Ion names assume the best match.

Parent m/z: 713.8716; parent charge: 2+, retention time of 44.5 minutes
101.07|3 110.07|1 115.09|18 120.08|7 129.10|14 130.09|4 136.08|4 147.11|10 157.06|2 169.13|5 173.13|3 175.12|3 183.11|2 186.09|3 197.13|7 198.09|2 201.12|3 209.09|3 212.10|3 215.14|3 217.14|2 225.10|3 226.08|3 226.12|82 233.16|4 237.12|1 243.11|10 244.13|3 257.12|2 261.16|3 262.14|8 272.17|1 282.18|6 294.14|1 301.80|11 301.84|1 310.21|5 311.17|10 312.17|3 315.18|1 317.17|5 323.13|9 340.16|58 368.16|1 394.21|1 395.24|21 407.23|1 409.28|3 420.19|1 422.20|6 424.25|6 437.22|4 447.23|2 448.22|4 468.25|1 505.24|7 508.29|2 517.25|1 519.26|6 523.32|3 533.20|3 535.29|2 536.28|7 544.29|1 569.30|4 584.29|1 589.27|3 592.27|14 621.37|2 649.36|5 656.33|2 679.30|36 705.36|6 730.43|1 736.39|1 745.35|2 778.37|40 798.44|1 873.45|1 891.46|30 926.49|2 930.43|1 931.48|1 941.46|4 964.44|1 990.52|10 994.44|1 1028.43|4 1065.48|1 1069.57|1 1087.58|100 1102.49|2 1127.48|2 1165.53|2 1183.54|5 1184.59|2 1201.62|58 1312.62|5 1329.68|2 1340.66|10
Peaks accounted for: 101.07 immonium Q; 129.10 y1-H2O; 130.09 y1-NH3; 147.11 y1; 169.13 int PV-CO; 197.13 int PV; 209.09 b2-NH3; 212.10 int NP; 226.12 b2; 243.11 int QN; 244.13 y2-H2O; 262.14 y2; 310.21 int PVI; 311.17 int NPV; 312.17 a3; 323.13 b3-NH3; 340.16 b3; 409.28 int PVIV; 420.19 b4-NH3; 424.25 int NPVI; 437.22 b4; 448.22 y3; 505.24 y4; 508.29 a5; 519.26 b5-NH3; 535.29 y10-H2O^2; 536.28 b5; 544.29 y10^2; 592.27 y5; 621.37 a6; 649.36 b6; 656.33 y12-H2O^2; 679.30 y6; 705.36 prec-NH3^2; 730.43 b7-H2O; 778.37 y7; 873.45 y8-H2O; 891.46 y8; 990.52 y9; 1069.57 y10-H2O; 1087.58 y10; 1184.59 y11-NH3; 1201.62 y11; 1329.68 y12
Likeliest peptide: PQNPVIVSSGWDK
Assignment confidence: 99%
Next best: none found
PTMs: none; Chemical formula: C64H99N17O20; Mass error: +2.4 ppm; Intensity explained: 75%; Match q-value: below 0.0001; From protein: Guanine nucleotide-binding protein subunit beta-like protein (SMACR_07639, A0A8S9A073); Protein positions: 160-172; Neutral mass: 1425.729 Da; Termini: one end was not made by the enzyme; Residues the ladder does not order: none

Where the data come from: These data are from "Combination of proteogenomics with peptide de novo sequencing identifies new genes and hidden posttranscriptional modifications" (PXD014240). organism=Sordaria macrospora. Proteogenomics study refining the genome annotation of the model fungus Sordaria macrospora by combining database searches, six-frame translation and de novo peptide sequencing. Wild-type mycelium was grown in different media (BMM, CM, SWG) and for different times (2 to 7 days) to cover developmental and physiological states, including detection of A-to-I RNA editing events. Experimental condition: strain: R19027 (wild type); genotype: wild type; genome: PRJNA391581; material: mycelium; time: 7 days; medium: BMM liquid medium; method: trypsin digestion, pH 8. The protease here was trypsin.